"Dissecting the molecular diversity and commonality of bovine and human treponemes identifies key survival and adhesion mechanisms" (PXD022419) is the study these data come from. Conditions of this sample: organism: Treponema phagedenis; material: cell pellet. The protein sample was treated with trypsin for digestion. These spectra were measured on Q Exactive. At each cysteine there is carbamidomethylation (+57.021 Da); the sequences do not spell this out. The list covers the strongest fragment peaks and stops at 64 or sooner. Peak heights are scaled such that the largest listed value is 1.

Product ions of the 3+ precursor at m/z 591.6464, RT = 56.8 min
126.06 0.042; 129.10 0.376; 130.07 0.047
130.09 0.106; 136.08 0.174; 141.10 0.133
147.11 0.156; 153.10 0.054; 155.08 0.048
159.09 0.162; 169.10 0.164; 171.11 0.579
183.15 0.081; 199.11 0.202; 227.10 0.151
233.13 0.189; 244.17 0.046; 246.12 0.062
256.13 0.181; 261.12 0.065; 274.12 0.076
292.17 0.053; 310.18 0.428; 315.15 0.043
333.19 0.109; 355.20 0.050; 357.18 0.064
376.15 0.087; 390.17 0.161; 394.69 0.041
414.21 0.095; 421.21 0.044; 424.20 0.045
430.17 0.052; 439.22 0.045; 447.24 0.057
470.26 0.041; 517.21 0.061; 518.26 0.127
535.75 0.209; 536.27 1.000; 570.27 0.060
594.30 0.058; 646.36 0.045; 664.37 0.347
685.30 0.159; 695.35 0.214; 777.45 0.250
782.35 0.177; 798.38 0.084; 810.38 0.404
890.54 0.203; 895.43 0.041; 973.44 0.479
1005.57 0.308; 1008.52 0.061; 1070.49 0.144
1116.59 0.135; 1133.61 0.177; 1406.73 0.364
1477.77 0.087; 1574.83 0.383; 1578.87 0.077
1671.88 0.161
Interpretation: TPPASWQDLLKPEYK (99%)
Calculated monoisotopic mass: 1771.9145 Da; Precursor error: +1.6 ppm; Matched intensity: 73%; From protein: ABC transporter substrate-binding protein (FUT82_16130, A0A0B7GUW2); Residues the ladder does not order: S5-W6
What each peak is:
m/z 129.10: y(1)-H2O
m/z 130.09: y(1)-NH3
m/z 136.08: Y immonium
m/z 141.10: int(PA-CO)
m/z 147.11: y(1)
m/z 159.09: W immonium
m/z 169.10: int(PA)
m/z 171.11: a(2)
m/z 199.11: b(2)
m/z 227.10: int(PE)
m/z 246.12: int(SW-CO)
m/z 256.13: int(PAS)
m/z 274.12: int(SW)
m/z 292.17: y(2)-H2O
m/z 310.18: y(2)
m/z 315.15: int(WQ)
m/z 355.20: int(KPE)
m/z 357.18: int(QDL)
m/z 390.17: int(PEY)
m/z 421.21: y(3)-H2O
m/z 430.17: int(WQD)
m/z 439.22: y(3)
m/z 470.26: int(QDLL)
m/z 517.21: int(SWQD)
m/z 518.26: y(4)-H2O
m/z 536.27: y(4)
m/z 570.27: int(PASWQ)
m/z 646.36: y(5)-H2O
m/z 664.37: y(5)
m/z 685.30: int(PASWQD)
m/z 695.35: y(11)-NH3(2+)
m/z 777.45: y(6)
m/z 890.54: y(7)
m/z 1005.57: y(8)
m/z 1116.59: y(9)-NH3
m/z 1133.61: y(9)
m/z 1406.73: y(11)
m/z 1477.77: y(12)
m/z 1574.83: y(13)
m/z 1671.88: y(14)
Another precursor seems to contribute: LPYDTFNWK (2+, m/z 592.29): y(2) 333.19, y(3) 447.24, y(4) 594.30, y(6) 810.38, y(7) 973.44, y(8) 1070.49